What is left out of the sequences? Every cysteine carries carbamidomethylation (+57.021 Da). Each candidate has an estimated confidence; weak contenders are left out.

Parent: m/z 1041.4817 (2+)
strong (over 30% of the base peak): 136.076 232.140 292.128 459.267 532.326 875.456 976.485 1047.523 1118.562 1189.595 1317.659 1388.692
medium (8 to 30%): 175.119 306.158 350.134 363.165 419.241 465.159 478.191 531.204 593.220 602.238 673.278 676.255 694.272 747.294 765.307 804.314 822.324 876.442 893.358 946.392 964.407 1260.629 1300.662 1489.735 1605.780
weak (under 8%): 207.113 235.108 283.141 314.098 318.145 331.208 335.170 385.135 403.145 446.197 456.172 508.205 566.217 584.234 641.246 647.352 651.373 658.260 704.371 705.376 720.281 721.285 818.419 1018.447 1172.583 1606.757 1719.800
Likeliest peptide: GAYADDTAGAAAATGNGDILMR - 99%
Modifications: none
Elemental formula: C85H136N26O33S
Monoisotopic mass: 2080.9484 Da
From protein: N(4)-(beta-N-acetylglucosaminyl)-L-asparaginase (AGA, P20933)
Residues: 244-265
Measured neutral mass: 2080.949 Da
Order not shown by the fragments: G1-Y3, T14-G15
Peak annotations:
1317.659	y14
1189.595	y12
1118.562	y11
1047.523	y10
976.485	y9
136.076	imm(Y)
532.326	y4
1388.692	y15
292.128	b3
1260.629	y13
175.119	y1
419.241	y3
1489.735	y16
694.272	b7
350.134	YAD internal
747.294	b8-H2O
676.255	b7-H2O
893.358	b10
964.407	b11
478.191	b5
946.392	b11-H2O
306.158	y2
765.307	b8
363.165	b4
465.159	YADD internal
804.314	b9-H2O
822.324	b9
593.220	b6
1719.800	y18
335.170	a4
235.108	AY internal
704.371	y6
818.419	y7
207.113	AY-CO internal
1172.583	y12-NH3
647.352	y5
403.145	ADDT internal

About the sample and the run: The sample material stems from Homo sapiens. How were the ions fragmented? By HCD.